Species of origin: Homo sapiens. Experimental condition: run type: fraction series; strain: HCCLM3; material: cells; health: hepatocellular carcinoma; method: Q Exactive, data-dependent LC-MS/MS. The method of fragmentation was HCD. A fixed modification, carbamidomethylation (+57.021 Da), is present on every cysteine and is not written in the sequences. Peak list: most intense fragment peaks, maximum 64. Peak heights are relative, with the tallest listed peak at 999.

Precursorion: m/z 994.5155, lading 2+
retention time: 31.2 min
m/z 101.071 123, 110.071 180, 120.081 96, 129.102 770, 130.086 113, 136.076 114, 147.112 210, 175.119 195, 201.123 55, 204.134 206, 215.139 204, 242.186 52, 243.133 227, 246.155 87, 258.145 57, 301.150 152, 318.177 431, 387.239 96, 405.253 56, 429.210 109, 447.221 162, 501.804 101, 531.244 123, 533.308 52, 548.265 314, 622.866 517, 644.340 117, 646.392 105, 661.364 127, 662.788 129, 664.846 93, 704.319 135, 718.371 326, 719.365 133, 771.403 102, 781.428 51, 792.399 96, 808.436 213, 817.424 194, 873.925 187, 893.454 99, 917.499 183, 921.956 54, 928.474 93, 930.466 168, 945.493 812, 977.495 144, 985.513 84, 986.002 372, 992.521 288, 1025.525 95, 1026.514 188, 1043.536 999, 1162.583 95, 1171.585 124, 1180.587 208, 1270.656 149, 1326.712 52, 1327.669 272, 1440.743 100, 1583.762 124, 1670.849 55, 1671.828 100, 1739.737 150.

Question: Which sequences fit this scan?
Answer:
* KLYGAQFHPEVGLTENGK (almost certain)

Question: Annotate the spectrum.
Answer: 101.071 imm. Q, 110.071 imm. H, 120.081 imm. F, 129.102 y1-H2O, 130.086 y1-NH3, 136.076 imm. Y, 147.112 y1, 204.134 y2, 215.139 int LT, 242.186 b2, 301.150 y3-NH3, 318.177 y3, 387.239 b3-H2O, 405.253 b3, 429.210 y4-H2O, 447.221 y4, 531.244 y5-NH3, 533.308 b5, 548.265 y5, 644.340 b6-NH3, 661.364 b6, 718.371 y7, 719.365 y13-H2O 2+, 771.403 b14 2+, 792.399 y15 2+, 808.436 b7, 873.925 y16 2+, 917.499 a8, 921.956 y17-NH3 2+, 928.474 b8-NH3, 930.466 y17 2+, 945.493 b8, 985.513 precursor-H2O 2+, 986.002 precursor-NH3 2+, 1025.525 b9-NH3, 1026.514 y10-NH3, 1043.536 y10, 1162.583 y11-H2O, 1171.585 b10, 1180.587 y11, 1270.656 b11, 1327.669 b12, 1583.762 y15, 1670.849 b15

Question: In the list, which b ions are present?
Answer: b2, b3, b5, b6, b7, b8, b10, b11, b12, b14 and b15.